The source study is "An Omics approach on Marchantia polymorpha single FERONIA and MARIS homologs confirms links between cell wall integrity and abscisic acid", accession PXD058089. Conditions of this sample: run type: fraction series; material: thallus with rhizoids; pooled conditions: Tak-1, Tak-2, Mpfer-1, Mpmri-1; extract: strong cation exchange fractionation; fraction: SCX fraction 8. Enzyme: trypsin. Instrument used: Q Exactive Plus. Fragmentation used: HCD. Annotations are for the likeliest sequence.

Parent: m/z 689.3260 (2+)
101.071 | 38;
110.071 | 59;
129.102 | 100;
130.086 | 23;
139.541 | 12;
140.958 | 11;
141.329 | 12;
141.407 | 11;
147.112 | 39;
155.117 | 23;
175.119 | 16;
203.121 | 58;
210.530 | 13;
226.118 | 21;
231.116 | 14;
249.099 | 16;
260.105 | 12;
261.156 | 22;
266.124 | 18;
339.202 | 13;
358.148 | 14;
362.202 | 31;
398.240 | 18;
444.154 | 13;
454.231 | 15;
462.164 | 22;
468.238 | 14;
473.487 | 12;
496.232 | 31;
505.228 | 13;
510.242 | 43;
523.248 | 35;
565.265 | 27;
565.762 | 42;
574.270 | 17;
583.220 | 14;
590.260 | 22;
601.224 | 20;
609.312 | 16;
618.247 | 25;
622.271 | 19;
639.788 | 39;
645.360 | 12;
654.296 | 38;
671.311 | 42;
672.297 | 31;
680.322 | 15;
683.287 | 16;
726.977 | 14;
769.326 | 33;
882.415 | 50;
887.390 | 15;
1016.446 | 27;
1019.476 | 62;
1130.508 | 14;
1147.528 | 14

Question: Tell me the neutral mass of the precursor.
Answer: Applying (m/z − 1.00728) × 2 yields 1376.637 Da.

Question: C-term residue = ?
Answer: Residue: lysine (K).

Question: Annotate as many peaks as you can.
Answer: 147.11 is y1 +K; 261.16 is y2 +N; 362.20 is y3 +T; 769.33 is y6 +DYE; 882.42 is y7 +L; 1019.48 is y8 +H; 510.24 is y8++; 1147.53 is y9 +Q; 574.27 is y9++; 639.79 is y10++ +M; 231.12 is b2 +VM; 496.23 is b4 +QH; 609.31 is b5 +L; 1016.45 is b8 +DYE; 129.10 is y1-H2O; 130.09 is y1-NH3; 1130.51 is y9-NH3; 565.27 is y9-H2O++; 565.76 is y9-NH3++; 203.12 is a2; 468.24 is a4; 680.32 is precursor-H2O++; 260.11 is int MQ; 266.12 is int QH; 101.07 is Q immonium; 110.07 is H immonium

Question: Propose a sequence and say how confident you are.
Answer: VMQHLDYETNK, probability 99%